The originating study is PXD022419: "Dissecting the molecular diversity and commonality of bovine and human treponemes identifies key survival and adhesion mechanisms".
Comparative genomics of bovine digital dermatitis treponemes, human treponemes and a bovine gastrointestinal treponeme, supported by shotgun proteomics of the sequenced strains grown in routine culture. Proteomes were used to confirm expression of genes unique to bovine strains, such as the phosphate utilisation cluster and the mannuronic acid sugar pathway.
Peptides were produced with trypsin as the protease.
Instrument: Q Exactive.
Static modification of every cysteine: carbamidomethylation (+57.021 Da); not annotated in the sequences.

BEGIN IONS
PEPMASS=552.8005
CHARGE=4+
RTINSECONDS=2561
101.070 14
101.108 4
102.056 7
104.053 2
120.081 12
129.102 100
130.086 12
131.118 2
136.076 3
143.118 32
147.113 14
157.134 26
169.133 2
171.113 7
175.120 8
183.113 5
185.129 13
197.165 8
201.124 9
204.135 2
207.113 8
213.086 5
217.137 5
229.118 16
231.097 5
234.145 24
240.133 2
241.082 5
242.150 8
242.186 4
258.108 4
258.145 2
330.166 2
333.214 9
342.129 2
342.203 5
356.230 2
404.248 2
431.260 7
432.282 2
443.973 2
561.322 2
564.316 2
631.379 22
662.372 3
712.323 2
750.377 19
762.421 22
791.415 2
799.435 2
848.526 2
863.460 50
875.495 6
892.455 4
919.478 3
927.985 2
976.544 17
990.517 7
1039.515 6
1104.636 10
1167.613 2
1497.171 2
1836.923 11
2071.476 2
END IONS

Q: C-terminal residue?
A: Lysine, symbol K.

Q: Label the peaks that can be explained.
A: 101.07 (immonium Q), 101.11 (immonium K), 102.06 (immonium E), 120.08 (immonium F), 129.10 (y1-H2O), 130.09 (y1-NH3), 147.11 (y1), 157.13 (a2), 185.13 (b2), 234.15 (y2), 242.15 (b3), 330.17 (internal TEV), 333.21 (y3), 432.28 (y4), 561.32 (y5), 662.37 (y6), 791.42 (y7), 892.46 (y8), 1836.92 (y16-NH3)

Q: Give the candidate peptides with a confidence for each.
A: LAGIQEETAKKFTETEVVSK (secure)
Looks chimeric with: LDIMGGLKEK, charge 2, m/z 552.31; its peaks: 229.12 (b2), 342.20 (b3), 404.25 (y3), 631.38 (y6), 762.42 (y7)